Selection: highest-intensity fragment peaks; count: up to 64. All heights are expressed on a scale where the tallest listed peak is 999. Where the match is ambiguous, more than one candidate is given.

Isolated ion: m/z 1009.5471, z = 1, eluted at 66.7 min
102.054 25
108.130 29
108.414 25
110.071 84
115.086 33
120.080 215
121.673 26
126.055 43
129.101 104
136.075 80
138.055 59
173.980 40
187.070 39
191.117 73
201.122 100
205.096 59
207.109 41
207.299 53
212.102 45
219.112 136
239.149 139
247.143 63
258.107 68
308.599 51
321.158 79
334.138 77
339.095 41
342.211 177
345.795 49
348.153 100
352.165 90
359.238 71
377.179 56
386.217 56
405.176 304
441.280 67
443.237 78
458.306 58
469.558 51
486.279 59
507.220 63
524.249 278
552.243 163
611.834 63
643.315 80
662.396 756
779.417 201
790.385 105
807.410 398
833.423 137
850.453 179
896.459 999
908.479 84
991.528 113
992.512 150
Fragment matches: y3 +RAL 359.238; y4 +V 458.306; y6 +GF 662.396; b2 +FA 219.112; b3 +E 348.153; b4 +G 405.176; b5 +F 552.243; b7 +VR 807.410; y4-NH3 441.280; b7-NH3 790.385; a2 191.117; a4 377.179; a5 524.249; a7 779.417; prec-H2O 991.528; prec-NH3 992.512; internal AEG 258.107; internal EGF 334.138; immonium E 102.054; immonium F 120.080
Match: FAEGFVRAL
ID confidence: very strong
Could also be: none close
Mods: none
Molecular formula: C48H72N12O12
Error: +0.6 ppm
Explained intensity: 50%
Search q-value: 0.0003
Measured neutral mass: 1008.540 Da

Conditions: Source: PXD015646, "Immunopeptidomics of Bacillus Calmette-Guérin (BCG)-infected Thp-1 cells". Sample conditions: organism: Homo sapiens infected with Mycobacterium bovis BCG; strain: THP-1; material: macrophage-like cells (PMA-differentiated); treatment: infection with BCG-GFP; extract: HLA class I-bound peptides (W6/32 immunoprecipitation); fraction: pooled odd HPLC fractions. No protease was added before measurement. Data acquired on Orbitrap Fusion Lumos.